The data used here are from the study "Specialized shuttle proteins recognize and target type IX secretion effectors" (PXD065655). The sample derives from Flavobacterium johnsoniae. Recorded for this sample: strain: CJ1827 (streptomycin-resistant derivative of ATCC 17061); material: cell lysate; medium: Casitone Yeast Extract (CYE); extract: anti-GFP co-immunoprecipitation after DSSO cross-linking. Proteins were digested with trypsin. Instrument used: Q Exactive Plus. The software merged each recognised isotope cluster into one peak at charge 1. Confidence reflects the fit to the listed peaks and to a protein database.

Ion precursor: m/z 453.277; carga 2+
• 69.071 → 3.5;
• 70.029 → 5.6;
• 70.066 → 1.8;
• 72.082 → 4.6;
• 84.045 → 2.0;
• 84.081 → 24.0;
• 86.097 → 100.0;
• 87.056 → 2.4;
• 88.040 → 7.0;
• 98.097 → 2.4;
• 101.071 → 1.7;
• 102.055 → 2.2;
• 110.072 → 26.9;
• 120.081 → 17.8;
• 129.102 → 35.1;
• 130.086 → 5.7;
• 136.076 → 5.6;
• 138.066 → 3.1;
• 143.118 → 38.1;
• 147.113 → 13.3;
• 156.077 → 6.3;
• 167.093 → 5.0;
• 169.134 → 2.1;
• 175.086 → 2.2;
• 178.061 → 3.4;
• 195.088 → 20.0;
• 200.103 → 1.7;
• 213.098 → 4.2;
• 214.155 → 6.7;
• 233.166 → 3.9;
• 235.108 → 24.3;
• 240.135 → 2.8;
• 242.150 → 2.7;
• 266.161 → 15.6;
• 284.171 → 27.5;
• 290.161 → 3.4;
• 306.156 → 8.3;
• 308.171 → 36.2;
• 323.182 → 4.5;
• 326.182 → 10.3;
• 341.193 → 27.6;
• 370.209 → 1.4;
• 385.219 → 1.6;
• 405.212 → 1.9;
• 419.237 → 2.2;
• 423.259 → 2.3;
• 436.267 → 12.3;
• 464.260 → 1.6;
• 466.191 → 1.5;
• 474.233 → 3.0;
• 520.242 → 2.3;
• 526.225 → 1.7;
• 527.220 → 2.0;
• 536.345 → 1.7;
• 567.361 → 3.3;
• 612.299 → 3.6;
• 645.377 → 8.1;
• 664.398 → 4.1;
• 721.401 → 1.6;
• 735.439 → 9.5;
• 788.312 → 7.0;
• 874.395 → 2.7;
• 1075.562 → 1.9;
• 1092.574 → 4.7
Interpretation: (+57.02)-LAQIYLK
Reliability: 0.75
Lower-ranked matches: none found
Measured neutral mass: 904.539 Da
Marked peaks: 147.11 -> y1 +K | 423.26 -> y3 +YL | 536.35 -> y4 +I | 664.40 -> y5 +Q | 735.44 -> y6 +A | 242.15 -> b2 +(+57.02)-LA | 370.21 -> b3 +Q | 129.10 -> y1-18 | 130.09 -> y1-17 | 143.12 -> a1 | 214.16 -> a2 | 405.21 -> int(QIY) | 84.05 -> Imm-Q-17 | 84.08 -> Imm-K-17 | 86.10 -> Imm-L/I | 101.07 -> Imm-Q | 136.08 -> Imm-Y